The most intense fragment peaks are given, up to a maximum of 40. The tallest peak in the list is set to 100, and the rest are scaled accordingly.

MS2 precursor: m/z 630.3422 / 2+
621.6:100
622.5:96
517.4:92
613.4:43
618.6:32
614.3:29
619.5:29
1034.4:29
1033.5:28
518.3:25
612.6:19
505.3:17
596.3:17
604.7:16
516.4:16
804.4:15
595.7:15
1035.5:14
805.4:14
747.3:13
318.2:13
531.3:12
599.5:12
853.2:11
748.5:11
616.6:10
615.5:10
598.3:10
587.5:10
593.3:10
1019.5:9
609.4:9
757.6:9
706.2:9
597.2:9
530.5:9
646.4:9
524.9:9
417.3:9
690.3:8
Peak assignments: 318.2 = y3, 417.3 = y4, 530.5 = y5, 690.3 = y6, 804.4 = y7, 1033.5 = y9, 517.4 = y9^2, 621.6 = p-H2O^2
Leading candidate: LITQNC[+57.0215]LVNGK
Posterior probability: 99%
Modified residues: carbamidomethylation on C6
Calculated monoisotopic mass: 1258.6704 Da
Precursor error: -0.4 ppm
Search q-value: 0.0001
Measured neutral mass: 1258.670 Da

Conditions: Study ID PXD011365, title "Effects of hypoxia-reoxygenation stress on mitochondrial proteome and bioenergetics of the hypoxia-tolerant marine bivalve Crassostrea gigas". The sample analysed here came from Magallana gigas. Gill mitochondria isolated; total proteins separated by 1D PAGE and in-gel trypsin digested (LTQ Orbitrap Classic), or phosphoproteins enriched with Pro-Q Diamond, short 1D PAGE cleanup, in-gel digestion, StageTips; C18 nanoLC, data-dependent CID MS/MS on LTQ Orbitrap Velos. The sample: material: gill mitochondria; extract: phosphoprotein-enriched mitochondrial proteins. Protease used: trypsin. Low-resolution MS/MS; allow 0.5 m/z on fragment masses.